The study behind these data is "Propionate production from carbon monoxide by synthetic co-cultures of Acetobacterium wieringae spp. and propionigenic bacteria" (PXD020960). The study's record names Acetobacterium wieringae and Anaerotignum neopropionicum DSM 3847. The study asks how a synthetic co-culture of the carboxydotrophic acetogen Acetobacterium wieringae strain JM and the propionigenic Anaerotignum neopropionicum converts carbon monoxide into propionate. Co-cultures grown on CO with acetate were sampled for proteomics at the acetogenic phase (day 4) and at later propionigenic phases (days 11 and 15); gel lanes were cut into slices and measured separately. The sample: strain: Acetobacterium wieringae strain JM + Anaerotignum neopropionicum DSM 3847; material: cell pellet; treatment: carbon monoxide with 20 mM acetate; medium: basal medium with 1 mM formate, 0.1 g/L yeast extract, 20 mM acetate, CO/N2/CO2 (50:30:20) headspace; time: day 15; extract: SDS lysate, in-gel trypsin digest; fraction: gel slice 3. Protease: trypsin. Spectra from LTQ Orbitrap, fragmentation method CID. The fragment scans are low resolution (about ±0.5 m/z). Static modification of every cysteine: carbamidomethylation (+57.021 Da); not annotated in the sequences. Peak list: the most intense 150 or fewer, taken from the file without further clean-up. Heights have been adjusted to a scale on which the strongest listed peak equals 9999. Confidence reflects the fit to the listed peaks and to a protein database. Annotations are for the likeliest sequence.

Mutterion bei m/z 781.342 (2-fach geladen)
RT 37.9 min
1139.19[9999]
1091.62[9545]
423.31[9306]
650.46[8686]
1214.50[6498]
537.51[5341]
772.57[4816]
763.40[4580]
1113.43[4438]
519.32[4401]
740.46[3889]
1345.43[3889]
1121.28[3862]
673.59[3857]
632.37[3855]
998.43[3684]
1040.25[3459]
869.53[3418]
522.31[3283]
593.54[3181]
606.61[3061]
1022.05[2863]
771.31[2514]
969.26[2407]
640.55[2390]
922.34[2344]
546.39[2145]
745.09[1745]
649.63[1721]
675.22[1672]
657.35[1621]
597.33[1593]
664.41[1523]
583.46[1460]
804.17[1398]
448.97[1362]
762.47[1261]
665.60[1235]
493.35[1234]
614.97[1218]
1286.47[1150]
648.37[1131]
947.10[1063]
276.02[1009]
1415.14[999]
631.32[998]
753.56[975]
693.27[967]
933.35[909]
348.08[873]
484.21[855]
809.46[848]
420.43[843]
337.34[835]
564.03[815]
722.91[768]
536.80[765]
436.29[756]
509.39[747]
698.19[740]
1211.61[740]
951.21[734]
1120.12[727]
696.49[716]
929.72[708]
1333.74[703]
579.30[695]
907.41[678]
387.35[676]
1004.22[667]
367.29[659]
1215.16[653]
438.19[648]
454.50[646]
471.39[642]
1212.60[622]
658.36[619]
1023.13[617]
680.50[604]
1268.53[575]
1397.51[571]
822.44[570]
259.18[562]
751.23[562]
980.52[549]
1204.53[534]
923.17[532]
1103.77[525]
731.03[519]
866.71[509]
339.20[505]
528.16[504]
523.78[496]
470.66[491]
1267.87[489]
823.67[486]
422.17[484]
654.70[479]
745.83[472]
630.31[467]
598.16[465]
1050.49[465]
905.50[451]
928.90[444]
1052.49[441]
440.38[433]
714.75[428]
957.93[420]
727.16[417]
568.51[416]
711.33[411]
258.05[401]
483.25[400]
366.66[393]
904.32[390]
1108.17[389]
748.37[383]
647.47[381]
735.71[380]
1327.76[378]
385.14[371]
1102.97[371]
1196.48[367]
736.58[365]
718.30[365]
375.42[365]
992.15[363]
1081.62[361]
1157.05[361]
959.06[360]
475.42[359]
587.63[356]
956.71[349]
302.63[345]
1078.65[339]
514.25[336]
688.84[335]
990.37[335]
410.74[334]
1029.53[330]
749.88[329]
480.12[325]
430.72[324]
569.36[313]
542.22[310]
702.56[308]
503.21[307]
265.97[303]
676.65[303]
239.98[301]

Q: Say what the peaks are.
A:
258.05 y2-18
276.02 y2
348.08 b3
423.31 y3
448.97 b4
522.31 y4
564.03 b5
593.54 y5
664.41 y11-18^2
673.59 y11^2
675.22 b6-18
693.27 b6
740.46 y6
772.57 parent-18^2
804.17 b7-18
869.53 y7
951.21 b8-18
969.26 b8
998.43 y8
1040.25 b9
1113.43 y9
1139.19 b10
1196.48 y10-18
1214.50 y10
1268.53 b11-18
1286.47 b11
1345.43 y11
1397.51 b12-18

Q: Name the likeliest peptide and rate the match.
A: SEMTDEEFAVFEK 99%

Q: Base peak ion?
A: m/z 1139.19: b10, the first 10 residues (SEMTDEEFAV), charge 1+.

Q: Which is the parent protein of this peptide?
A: Carboxymuconolactone decarboxylase family protein (CLNEO_23990, A0A136WCK6, Anaerotignum neopropionicum), residues 18 to 30.